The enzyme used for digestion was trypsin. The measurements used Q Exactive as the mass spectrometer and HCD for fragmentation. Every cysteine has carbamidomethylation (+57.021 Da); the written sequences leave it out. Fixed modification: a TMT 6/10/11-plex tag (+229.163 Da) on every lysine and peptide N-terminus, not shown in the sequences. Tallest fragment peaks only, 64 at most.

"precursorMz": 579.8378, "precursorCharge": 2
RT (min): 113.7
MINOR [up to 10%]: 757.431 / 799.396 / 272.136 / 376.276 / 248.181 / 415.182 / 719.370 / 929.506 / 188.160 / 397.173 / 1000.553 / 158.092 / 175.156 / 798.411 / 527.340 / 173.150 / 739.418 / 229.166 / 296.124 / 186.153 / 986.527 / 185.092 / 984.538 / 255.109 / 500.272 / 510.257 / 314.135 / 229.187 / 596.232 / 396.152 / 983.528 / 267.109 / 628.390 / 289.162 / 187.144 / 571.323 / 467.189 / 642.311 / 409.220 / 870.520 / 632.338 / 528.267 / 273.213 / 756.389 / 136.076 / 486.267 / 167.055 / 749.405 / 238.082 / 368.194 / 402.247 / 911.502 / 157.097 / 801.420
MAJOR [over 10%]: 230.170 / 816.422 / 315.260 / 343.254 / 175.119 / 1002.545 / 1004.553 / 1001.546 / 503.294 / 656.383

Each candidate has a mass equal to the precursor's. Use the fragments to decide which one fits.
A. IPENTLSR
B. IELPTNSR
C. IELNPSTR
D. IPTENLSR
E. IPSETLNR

E - IPSETLNR. Looking at matched b and y ions, we get 5 for A, 4 for B, 4 for C, 5 for D and 12 for E.

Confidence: confident
What each peak is: 175.119 y1, 289.162 y2, 402.247 y3, 503.294 y4, 632.338 y5, 719.370 y6, 816.422 y7, 343.254 b1, 527.340 b3, 656.383 b4, 757.431 b5, 870.520 b6, 158.092 y1-NH3, 272.136 y2-NH3, 486.267 y4-NH3, 798.411 y7-H2O, 799.396 y7-NH3, 739.418 b5-H2O, 315.260 a1, 628.390 a4, 571.323 precursor-NH3++, 157.097 int(PS-CO), 185.092 int(PS), 296.124 int(PSE-H2O), 314.135 int(PSE), 415.182 int(PSET), 528.267 int(PSETL), 642.311 int(PSETLN), 230.170 cleaved tag